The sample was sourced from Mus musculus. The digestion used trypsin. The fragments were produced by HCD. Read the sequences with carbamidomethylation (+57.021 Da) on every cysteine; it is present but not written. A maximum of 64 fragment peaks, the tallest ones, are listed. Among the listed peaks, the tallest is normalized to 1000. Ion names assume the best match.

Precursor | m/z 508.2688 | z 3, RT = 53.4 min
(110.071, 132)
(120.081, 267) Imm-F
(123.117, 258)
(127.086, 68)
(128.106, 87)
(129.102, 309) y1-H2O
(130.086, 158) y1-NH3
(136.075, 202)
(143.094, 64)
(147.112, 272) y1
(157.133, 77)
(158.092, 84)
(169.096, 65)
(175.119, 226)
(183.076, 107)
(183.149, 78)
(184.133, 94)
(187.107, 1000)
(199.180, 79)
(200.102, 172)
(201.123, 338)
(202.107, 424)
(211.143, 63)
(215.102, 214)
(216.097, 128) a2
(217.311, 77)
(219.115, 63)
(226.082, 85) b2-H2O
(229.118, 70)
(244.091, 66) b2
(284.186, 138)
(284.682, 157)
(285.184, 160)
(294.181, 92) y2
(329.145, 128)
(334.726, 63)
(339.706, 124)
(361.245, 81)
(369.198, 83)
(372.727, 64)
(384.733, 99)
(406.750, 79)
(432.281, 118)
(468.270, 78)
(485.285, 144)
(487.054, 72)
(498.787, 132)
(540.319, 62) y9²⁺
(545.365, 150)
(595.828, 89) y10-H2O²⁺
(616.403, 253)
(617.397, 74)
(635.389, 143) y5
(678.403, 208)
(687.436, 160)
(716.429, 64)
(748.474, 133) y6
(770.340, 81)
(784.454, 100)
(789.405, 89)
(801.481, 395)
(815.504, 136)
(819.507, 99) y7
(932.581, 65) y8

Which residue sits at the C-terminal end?
Lysine (K)

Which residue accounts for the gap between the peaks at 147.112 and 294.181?
The two peaks differ by 147.069; this matches phenylalanine (F), residue mass 147.068.

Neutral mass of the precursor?
The neutral mass is 1521.785 Da, from (m/z − 1.00728) × 3.

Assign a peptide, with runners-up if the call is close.
1) NEAEM(+15.99)LAINKVFK (0.99)

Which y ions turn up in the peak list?
y1, y2, y5, y6, y7, y8 and y9.

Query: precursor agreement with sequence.
The calculated value is m/z 508.2693, and the resulting error is -1.0 ppm.

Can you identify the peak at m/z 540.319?
The ion observed at m/z 540.319 is y9²⁺. It represents the last 9 residues (MLAINKVFK), charge 2+.